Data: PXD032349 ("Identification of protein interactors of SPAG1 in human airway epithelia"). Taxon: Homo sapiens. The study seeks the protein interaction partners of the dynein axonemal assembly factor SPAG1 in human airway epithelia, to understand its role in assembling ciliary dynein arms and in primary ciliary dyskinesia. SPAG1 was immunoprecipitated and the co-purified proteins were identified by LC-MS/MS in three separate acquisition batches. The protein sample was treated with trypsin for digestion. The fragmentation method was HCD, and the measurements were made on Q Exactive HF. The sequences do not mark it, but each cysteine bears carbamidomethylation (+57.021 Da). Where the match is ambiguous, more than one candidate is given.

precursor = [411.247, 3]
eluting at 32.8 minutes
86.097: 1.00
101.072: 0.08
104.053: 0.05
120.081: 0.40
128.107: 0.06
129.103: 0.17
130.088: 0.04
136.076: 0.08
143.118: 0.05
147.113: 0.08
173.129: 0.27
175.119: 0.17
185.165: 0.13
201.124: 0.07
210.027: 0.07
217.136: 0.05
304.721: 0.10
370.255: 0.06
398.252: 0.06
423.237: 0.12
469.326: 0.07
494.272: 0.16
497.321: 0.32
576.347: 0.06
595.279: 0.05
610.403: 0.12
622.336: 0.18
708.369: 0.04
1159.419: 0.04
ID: RAAVVIQAFTR [very strong, 99%]
Theoretical neutral mass: 1230.7197 Da | Bonds covered: 6 of 10 | From protein: Unconventional myosin-Vb (MYO5B, Q9ULV0) | Protein positions: 837-847 | Measured neutral mass: 1230.719 Da | Order not fixed by the main ion series: R1-V4, F9-T10
Fragment matches:
175.119,y1+
423.237,y3+
494.272,y4+
622.336,y5+
398.252,b4+
497.321,b5+
610.403,b6+
370.255,a4+
469.326,a5+
86.097,immonium L/I
101.072,immonium Q
120.081,immonium F